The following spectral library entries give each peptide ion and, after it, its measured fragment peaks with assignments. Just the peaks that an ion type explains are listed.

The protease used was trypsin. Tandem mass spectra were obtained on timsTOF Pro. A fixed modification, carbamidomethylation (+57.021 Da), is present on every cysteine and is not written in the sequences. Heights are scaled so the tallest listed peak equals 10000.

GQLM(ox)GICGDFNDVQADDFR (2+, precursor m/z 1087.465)
{322.183, 267} (y2);{437.211, 135} (y3);
{446.201, 108} (b4);{552.236, 156} (y4);
{588.316, 127} (a6);{616.310, 554} (b6);
{623.277, 498} (y5);{751.333, 449} (y6);
{776.333, 266} (b7);{850.399, 192} (y7);
{948.385, 129} (b9);{965.433, 128} (y8);
{966.434, 137} (y8 M+1);{994.924, 448} (y17++);
{1226.539, 152} (y10);{1558.622, 213} (y13);
{1875.755, 195} (y16);{2173.917, 10000} (precursor)
Confidence: 0.99

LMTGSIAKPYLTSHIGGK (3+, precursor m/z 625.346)
{217.134, 359} (a2);{246.106, 495} (internal TGS);
{261.152, 463} (y3);{359.191, 405} (internal TGSI);
{374.205, 341} (internal PYL);{374.238, 1052} (y4);
{377.147, 275} (internal MTGS);{439.228, 459} (internal LTSH);
{472.218, 345} (b5-H2O);{511.296, 1161} (y5);
{598.327, 1475} (y6);{699.343, 1793} (internal PYLTSH);
{699.375, 2290} (y7);{784.432, 541} (b8-H2O);
{812.458, 1566} (y8);{827.436, 337} (b16-NH3++);
{975.522, 1383} (y9);{1054.562, 1147} (y10-H2O);
{1072.574, 10000} (y10);{1200.668, 2111} (y11);
{1271.708, 1323} (y12);{1471.824, 517} (y14);
{1528.840, 1403} (y15);{1611.870, 781} (y16-H2O);
{1629.890, 4092} (y16);{1742.920, 679} (y17-H2O);
{1760.928, 1113} (y17)
Confidence: 0.99

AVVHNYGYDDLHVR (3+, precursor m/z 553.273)
{209.136, 487} (internal VH-CO);{237.131, 509} (internal VH);
{274.183, 1055} (y2);{351.176, 1421} (internal VHN);
{379.241, 909} (a4);{394.121, 368} (internal YDD);
{394.218, 525} (y3-NH3);{407.240, 802} (b4);
{411.244, 5366} (y3);{415.169, 867} (internal HNY);
{463.548, 590} (y11+++);{463.879, 710} (y11+++ M+1);
{472.193, 820} (internal HNYG);{481.200, 517} (internal DDLH);
{493.283, 643} (a5);{507.302, 663} (y4-NH3);
{521.280, 2040} (b5);{524.327, 5356} (y4);
{639.352, 5835} (y5);{666.326, 404} (b6-H2O);
{684.343, 1129} (b6);{694.819, 1235} (y11++);
{724.337, 594} (b7-NH3);{737.356, 1318} (y6-NH3);
{741.364, 3970} (b7);{754.380, 10000} (y6);
{904.426, 536} (b8);{917.443, 2822} (y7);
{957.428, 588} (y8-NH3);{974.464, 4670} (y8);
{1019.452, 570} (b9);{1137.524, 3408} (y9);
{1234.542, 515} (y10-NH3);{1251.574, 2981} (y10);
{1470.675, 807} (y12-NH3);{1487.700, 2225} (y12)
Confidence: 0.99